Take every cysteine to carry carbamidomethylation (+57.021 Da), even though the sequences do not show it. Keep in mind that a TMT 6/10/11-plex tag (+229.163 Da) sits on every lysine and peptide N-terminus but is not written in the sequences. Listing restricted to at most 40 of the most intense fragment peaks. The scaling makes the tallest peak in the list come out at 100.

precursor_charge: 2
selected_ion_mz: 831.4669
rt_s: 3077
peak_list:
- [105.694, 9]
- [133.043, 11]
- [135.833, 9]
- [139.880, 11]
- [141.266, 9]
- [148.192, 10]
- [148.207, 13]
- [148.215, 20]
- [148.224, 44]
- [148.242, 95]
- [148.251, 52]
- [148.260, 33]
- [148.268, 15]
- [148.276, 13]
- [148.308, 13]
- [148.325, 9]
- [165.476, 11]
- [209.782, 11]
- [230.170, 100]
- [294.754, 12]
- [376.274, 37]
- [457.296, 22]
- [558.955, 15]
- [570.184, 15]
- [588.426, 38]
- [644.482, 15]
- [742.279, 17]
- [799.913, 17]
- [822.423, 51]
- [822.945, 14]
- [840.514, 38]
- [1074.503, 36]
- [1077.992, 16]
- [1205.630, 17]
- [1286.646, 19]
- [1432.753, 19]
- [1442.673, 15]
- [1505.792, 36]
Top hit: LNYSDHDVIK, 90%
Modified residues: only the fixed ones
Calculated mass: 1660.9190 Da
Mass error: +0.1 ppm
Intensity explained: 40%
Cleavages seen: 4 of 9
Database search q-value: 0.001
Protein match: AP-2 complex subunit mu (AP2M1, A0ABI7Z592)
Neutral mass: 1660.919 Da
Residues whose order the peaks leave open: L1-N2, Y3-D5, H6-D7, V8-I9
Peak labels:
- y1, 376.274
- y3, 588.426
- y5, 840.514
- y8, 1205.630
- b2, 457.296
- b5, 822.423
- b7, 1074.503
- b9, 1286.646
- precursor-NH3²⁺, 822.945
- intact tag, 230.170

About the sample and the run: Sample organism: Felis catus. Recorded for this sample: material: kidney cortex. Peptides were produced with trypsin as the protease. Note that the instrument was Orbitrap Fusion Lumos.